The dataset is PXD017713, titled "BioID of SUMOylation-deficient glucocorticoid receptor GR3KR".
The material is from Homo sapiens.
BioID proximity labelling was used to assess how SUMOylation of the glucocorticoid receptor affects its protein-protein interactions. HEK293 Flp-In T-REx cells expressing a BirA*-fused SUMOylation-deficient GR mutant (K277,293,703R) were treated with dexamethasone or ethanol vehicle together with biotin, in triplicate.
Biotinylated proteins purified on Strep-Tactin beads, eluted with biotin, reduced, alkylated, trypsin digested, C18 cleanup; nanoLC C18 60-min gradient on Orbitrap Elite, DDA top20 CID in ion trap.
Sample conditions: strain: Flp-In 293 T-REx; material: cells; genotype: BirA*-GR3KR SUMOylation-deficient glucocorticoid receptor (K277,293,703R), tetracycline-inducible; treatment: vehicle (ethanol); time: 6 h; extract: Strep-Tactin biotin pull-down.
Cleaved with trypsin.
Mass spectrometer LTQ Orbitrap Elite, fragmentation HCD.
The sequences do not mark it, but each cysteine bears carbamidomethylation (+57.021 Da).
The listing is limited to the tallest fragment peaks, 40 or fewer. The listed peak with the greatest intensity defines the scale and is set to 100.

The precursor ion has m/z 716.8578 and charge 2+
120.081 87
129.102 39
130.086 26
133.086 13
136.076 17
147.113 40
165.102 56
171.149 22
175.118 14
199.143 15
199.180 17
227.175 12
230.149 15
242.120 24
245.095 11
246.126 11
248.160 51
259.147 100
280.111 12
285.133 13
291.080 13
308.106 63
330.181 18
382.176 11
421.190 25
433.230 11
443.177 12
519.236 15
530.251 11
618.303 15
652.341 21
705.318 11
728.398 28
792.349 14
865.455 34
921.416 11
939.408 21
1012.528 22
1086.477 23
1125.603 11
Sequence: FCLFHSFFVTK, probability 0.99
Monoisotopic mass: 1431.7009 Da
Precursor mass error: +0.1 ppm
Share of listed intensity explained: 59%
Bonds covered: 9 of 10
From protein: Myb-binding protein 1A (MYBBP1A, Q9BQG0)
Taxon: Homo sapiens
Observed mass: 1431.701 Da
Order not shown by the fragments: F1-C2
Fragment assignments:
ion	m/z
immonium F	120.081
b2	308.106
y2	248.160
y1	147.113
y1-H2O	129.102
y7	865.455
y6	728.398
y1-NH3	130.086
b3	421.190
b8	1086.477
y8	1012.528
b7	939.408
int FHSF	519.236
y2-H2O	230.149
b6	792.349
int FH	285.133
a2	280.111
b5	705.318
b7-H2O	921.416
y9	1125.603
int SFF	382.176
y7++	433.230